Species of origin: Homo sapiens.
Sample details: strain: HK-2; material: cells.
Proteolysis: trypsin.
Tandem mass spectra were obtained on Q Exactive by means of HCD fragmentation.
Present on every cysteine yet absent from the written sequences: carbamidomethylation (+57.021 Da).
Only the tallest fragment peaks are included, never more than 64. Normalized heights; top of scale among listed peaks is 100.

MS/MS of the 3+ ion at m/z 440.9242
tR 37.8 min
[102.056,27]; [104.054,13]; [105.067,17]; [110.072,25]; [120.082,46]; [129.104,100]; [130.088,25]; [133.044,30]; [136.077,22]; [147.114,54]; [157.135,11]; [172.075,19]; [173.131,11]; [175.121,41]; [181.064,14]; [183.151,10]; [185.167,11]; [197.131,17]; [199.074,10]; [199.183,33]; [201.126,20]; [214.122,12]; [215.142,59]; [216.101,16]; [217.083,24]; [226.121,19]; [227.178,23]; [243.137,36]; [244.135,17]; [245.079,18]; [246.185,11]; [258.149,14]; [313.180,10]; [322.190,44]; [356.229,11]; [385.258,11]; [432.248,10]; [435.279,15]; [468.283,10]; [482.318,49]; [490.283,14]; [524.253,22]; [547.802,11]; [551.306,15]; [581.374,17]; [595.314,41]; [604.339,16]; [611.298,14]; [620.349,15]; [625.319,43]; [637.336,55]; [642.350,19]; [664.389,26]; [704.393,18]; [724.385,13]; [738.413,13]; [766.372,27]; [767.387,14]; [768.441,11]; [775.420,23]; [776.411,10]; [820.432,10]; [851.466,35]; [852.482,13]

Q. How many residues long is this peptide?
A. 11 amino acid residues.

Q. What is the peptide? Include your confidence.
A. ILDKFTEEVVK
Confidence in the match: 99%

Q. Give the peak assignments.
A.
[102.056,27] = Imm-E; [104.054,13] = ?; [105.067,17] = ?; [110.072,25] = ?; [120.082,46] = Imm-F; [129.104,100] = y1-H2O; [130.088,25] = y1-NH3; [133.044,30] = ?; [136.077,22] = ?; [147.114,54] = y1; [157.135,11] = ?; [172.075,19] = ?; [173.131,11] = y3²⁺; [175.121,41] = ?; [181.064,14] = ?; [183.151,10] = ?; [185.167,11] = ?; [197.131,17] = ?; [199.074,10] = ?; [199.183,33] = a2; [201.126,20] = ?; [214.122,12] = ?; [215.142,59] = ?; [216.101,16] = ?; [217.083,24] = ?; [226.121,19] = ?; [227.178,23] = b2; [243.137,36] = ?; [244.135,17] = ?; [245.079,18] = ?; [246.185,11] = y2; [258.149,14] = ?; [313.180,10] = ?; [322.190,44] = ?; [356.229,11] = ?; [385.258,11] = ?; [432.248,10] = ?; [435.279,15] = ?; [468.283,10] = ?; [482.318,49] = ?; [490.283,14] = y8²⁺; [524.253,22] = ?; [547.802,11] = y9²⁺; [551.306,15] = ?; [581.374,17] = ?; [595.314,41] = ?; [604.339,16] = y10²⁺; [611.298,14] = ?; [620.349,15] = ?; [625.319,43] = ?; [637.336,55] = ?; [642.350,19] = ?; [664.389,26] = ?; [704.393,18] = y6; [724.385,13] = ?; [738.413,13] = ?; [766.372,27] = ?; [767.387,14] = ?; [768.441,11] = ?; [775.420,23] = ?; [776.411,10] = ?; [820.432,10] = ?; [851.466,35] = y7; [852.482,13] = ?

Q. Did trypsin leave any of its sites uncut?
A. Yes; the enzyme missed 1, after K4.

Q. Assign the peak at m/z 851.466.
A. m/z 851.466 is due to y7, that is, the last 7 residues (FTEEVVK), charge 1+.